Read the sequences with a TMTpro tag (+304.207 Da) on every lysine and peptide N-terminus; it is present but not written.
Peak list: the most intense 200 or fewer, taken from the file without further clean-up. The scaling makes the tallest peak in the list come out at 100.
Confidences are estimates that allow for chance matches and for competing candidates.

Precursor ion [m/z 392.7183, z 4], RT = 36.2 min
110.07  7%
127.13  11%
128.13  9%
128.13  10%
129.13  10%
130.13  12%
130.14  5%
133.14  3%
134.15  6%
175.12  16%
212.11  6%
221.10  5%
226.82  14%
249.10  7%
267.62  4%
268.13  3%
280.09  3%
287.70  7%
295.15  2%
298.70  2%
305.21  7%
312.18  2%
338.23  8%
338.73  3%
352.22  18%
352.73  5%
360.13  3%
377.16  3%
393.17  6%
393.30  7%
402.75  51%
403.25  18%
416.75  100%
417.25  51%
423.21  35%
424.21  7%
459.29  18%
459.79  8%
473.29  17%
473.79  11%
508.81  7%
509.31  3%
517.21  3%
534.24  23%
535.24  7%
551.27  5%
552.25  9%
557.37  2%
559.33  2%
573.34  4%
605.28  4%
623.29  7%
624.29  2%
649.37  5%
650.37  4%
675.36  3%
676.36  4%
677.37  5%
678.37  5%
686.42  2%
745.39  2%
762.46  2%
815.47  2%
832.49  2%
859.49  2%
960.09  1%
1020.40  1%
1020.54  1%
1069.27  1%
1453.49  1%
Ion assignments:
- 175.12: y1
- 312.18: y2
- 423.21: y3
- 212.11: y3++
- 552.25: y4
- 623.29: y5
- 287.70: b2++
- 352.22: b3++
- 832.49: b4
- 416.75: b4++
- 473.29: b5++
- 508.81: b6++
- 295.15: y2-NH3
- 534.24: y4-H2O
- 267.62: y4-H2O++
- 605.28: y5-H2O
- 557.37: b2-NH3
- 686.42: b3-NH3
- 221.10: Q[Ammonia-loss]H-CO internal
- 249.10: Q[Ammonia-loss]H internal
- 110.07: imm(H)
- 305.21: cleaved tag
- 127.13: tag reporter
- 128.13: tag reporter
- 128.13: tag reporter
- 129.13: tag reporter
- 130.13: tag reporter
- 130.14: tag reporter
- 133.14: tag reporter
- 134.15: tag reporter
- 268.13: y4-H2O++ M+1
- 352.73: b3++ M+1
- 417.25: b4++ M+1
- 424.21: y3 M+1
- 473.79: b5++ M+1
- 509.31: b6++ M+1
- 535.24: y4-H2O M+1
- 624.29: y5 M+1
Top hit: LREEIAEQ[Ammonia-loss]HR (75%)
Measured neutral mass: 1566.844 Da

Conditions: Protein cleavage by trypsin. Acquisition instrument: Orbitrap Fusion Lumos.